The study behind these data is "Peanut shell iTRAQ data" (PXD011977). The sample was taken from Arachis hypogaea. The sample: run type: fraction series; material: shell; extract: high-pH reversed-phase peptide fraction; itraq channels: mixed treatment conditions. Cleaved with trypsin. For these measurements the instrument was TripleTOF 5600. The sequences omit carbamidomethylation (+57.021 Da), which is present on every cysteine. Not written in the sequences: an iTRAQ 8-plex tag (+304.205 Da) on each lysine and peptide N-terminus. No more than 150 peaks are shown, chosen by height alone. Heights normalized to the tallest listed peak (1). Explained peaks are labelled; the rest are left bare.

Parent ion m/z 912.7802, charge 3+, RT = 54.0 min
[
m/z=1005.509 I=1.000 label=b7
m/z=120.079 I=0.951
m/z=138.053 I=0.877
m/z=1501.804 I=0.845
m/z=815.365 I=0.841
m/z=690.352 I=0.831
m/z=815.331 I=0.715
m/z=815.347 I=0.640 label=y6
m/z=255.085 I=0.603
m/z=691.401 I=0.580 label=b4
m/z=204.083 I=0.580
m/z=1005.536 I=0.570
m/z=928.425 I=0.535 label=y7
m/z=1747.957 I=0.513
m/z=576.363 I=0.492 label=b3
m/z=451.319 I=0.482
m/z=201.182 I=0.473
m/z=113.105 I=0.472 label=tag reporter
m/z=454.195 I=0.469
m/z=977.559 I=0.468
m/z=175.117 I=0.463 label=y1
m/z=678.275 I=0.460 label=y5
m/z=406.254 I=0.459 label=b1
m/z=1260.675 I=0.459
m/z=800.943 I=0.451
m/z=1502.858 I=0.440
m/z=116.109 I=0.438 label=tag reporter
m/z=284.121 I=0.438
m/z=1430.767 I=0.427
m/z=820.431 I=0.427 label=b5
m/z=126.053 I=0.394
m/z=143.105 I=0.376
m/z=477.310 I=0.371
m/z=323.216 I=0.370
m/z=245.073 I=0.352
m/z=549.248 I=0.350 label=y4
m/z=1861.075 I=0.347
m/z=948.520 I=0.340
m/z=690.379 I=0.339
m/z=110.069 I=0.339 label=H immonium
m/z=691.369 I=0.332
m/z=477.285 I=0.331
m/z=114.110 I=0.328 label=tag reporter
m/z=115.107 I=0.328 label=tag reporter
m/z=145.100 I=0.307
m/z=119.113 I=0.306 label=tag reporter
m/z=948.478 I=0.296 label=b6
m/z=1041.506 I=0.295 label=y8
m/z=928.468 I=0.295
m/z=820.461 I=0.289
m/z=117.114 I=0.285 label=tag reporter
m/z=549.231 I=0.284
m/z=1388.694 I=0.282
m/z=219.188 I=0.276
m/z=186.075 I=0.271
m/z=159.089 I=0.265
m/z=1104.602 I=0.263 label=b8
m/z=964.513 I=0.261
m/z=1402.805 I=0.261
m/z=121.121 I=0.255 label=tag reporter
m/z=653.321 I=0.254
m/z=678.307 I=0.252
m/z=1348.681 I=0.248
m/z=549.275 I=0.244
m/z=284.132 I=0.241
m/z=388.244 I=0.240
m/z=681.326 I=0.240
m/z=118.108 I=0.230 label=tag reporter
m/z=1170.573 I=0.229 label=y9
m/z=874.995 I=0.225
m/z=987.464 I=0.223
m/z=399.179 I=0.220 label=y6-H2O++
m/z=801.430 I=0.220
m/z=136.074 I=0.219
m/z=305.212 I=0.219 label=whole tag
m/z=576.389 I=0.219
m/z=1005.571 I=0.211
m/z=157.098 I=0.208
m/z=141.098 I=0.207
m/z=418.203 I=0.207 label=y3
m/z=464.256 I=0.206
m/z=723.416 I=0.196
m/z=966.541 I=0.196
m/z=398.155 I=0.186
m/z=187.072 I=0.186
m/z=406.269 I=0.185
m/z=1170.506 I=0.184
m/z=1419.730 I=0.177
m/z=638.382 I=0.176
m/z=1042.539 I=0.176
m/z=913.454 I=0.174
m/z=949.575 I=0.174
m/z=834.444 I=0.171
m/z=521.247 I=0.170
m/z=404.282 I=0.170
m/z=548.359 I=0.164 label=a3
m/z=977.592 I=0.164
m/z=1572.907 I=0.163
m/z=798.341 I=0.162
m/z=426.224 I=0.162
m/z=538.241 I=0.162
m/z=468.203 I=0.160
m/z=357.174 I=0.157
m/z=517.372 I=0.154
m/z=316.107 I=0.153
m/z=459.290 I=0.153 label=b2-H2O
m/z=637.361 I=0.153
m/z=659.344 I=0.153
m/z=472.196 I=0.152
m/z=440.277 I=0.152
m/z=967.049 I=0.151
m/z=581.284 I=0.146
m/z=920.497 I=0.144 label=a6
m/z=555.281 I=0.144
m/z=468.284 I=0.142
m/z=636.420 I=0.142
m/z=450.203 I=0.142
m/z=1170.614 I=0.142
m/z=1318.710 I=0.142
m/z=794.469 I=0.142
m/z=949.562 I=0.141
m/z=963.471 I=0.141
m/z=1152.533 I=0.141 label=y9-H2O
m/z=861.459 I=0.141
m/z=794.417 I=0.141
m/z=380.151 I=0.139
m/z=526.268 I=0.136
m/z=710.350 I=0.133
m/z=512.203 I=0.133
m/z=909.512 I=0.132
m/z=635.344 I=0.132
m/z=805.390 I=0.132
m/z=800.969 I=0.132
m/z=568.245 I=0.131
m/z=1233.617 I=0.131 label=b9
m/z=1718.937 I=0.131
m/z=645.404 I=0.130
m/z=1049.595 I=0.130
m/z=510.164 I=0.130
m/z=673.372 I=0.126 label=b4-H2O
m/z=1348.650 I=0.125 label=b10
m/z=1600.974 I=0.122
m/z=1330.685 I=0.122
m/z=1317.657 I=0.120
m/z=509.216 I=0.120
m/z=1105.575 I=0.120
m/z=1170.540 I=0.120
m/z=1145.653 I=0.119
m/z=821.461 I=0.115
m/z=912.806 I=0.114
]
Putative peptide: TAVDEQGVEDAFELLHEMNER
Certainty: confident, 99%
Monoisotopic mass: 2735.3015 Da
Precursor error: +6.3 ppm
Explained intensity: 27%
Cleavages seen: 17 of 20
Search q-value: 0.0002
Observed mass: 2735.319 Da